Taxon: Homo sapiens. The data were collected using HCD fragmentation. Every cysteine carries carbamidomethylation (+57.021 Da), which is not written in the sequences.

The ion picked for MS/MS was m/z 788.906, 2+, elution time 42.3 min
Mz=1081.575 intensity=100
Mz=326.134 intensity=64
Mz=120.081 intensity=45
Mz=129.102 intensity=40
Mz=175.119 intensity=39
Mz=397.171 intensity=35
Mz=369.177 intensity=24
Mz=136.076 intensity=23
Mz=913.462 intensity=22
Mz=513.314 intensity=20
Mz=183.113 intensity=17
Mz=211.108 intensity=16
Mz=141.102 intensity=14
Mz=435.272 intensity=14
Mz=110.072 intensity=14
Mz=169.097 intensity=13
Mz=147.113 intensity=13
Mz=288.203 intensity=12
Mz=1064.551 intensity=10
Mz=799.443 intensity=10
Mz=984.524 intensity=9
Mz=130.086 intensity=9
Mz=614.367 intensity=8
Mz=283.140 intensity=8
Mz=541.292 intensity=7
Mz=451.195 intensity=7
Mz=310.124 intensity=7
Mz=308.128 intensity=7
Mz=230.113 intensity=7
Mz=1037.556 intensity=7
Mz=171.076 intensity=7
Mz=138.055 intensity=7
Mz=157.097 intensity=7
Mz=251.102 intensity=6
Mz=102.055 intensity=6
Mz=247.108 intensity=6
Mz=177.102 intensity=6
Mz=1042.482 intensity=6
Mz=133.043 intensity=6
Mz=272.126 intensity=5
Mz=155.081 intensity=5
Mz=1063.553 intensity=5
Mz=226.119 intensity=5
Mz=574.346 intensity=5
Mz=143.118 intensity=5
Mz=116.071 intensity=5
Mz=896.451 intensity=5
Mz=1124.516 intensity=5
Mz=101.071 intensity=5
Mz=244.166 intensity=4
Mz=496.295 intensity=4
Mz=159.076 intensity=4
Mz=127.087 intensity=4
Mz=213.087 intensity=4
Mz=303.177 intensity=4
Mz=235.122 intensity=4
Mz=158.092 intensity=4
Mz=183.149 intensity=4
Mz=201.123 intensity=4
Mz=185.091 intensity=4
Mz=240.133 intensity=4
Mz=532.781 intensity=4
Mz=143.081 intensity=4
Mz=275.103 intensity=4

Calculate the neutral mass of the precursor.
1575.797 Da, which is the difference m/z − 1.00728 multiplied by 2.

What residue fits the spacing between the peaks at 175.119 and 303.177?
Here the gap is 128.058, a match for glutamine (Q) with its residue mass of 128.059.

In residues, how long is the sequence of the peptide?
15 amino acid residues.

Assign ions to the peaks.
101.071 = immonium Q; 141.102 = int PA-CO; 158.092 = y1-NH3; 169.097 = int PA; 175.119 = y1; 183.113 = a2; 211.108 = b2; 230.113 = int QT; 283.140 = int PAN; 303.177 = y2; 326.134 = b3; 369.177 = a4; 397.171 = b4; 513.314 = y4; 532.781 = y10-NH3^2+; 541.292 = y10^2+; 614.367 = y5; 799.443 = y7; 896.451 = y8-NH3; 984.524 = y9; 1064.551 = y10-NH3; 1081.575 = y10

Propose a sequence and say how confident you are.
[Gln->pyro-Glu]-QVDAVPANGQTPIQR
Certainty: almost certain, 99%
Alternatives: none

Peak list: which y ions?
y1, y2, y4, y5, y7, y9 and y10.